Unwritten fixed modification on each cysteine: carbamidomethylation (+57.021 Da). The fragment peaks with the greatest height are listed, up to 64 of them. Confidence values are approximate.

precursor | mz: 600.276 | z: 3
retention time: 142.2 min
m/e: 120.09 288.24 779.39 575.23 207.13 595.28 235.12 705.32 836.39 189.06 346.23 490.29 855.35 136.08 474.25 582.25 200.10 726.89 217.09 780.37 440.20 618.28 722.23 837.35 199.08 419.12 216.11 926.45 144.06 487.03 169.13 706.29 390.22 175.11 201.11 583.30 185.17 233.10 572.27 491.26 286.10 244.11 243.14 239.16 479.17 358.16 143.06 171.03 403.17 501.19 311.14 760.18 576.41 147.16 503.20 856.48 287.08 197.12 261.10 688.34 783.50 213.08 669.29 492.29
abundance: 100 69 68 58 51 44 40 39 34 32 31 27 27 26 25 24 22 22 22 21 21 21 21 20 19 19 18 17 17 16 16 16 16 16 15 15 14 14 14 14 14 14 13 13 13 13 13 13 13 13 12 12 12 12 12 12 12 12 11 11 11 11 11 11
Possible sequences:
#1 DTSGAAALEM[Oxidation]MSQAMIR [75%]
#2 DTSGAAALEMM[Oxidation]SQAMIR [20%]
Species: Mus musculus
Observed mass: 1797.806 Da
Peak assignments (top candidate):
y2 288.24
y6 705.32
y7 836.39
a2 189.06
y4 490.29
b12-H2O(2+) 582.25
b2 217.09
y5 618.28
y7 isotope 837.35
b2-H2O 199.08
y6 isotope 706.29
y1 175.11
b3-H2O 286.10
b6 503.20
y6-NH3 688.34
b8-H2O 669.29

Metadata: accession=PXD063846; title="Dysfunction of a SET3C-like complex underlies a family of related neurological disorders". Origin (species): Mus musculus. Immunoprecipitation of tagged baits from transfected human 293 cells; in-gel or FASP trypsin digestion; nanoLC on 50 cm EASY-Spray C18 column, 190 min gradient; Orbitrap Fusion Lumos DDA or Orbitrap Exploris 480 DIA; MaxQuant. Digestion was done with trypsin. The experiment used HCD for fragmentation. The fragment scans are low resolution (about ±0.5 m/z).